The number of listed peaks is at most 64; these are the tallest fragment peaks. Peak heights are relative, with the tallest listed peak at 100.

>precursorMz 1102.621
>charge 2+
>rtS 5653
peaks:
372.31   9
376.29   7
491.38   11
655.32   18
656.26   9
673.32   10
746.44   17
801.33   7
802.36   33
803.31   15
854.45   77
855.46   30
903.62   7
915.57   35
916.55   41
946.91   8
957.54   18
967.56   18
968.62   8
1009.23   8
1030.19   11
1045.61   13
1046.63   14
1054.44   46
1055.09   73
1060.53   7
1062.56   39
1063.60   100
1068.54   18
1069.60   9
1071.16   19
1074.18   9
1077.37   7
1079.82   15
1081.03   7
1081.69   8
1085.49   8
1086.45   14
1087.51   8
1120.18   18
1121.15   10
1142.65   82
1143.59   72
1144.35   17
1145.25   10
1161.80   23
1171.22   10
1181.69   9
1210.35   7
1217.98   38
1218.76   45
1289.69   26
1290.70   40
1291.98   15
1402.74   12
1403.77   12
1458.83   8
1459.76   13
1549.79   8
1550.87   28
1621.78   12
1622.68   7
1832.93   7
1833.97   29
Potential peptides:
1. (+229.16)-AAPSVFIFPPSDEQLK(+229.16), probability 0.99
Modifications: a TMT 6/10/11-plex tag on the N-terminus and a TMT 6/10/11-plex tag on K16
Elemental formula: C98[13C]8H164N20[15N]2O28
Theoretical neutral mass: 2203.2295 Da
Explained intensity: 31%
Backbone bonds with an ion: 8 of 15
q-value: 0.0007
Observed mass: 2203.227 Da
Specificity: one end was not made by the enzyme
Ion assignments:
376.29 → y1+
746.44 → y4+
1045.61 → y7+
1142.65 → y8+
1289.69 → y9+
1402.74 → y10+
1549.79 → y11+
1832.93 → y14+
372.31 → b2+
655.32 → b5+
802.36 → b6+
915.57 → b7+
1062.56 → b8+
1458.83 → b12+
656.26 → b5+ 13C
803.31 → b6+ 13C
1143.59 → y8+ 13C
1403.77 → y10+ 13C

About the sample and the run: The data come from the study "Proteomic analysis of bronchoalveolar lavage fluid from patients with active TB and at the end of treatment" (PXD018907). Source species: Homo sapiens. Conditions of this sample: material: bronchoalveolar lavage fluid supernatant; mixed groups: active TB pretreatment and end of treatment in one TMT set; extract: albumin and IgG depleted, C18 StageTip fractionated peptides; fraction: fraction 6. Digestion enzyme: trypsin. Tandem mass spectra were obtained on Orbitrap Fusion Lumos by means of CID fragmentation. Fragment m/z values are accurate only to about 0.5.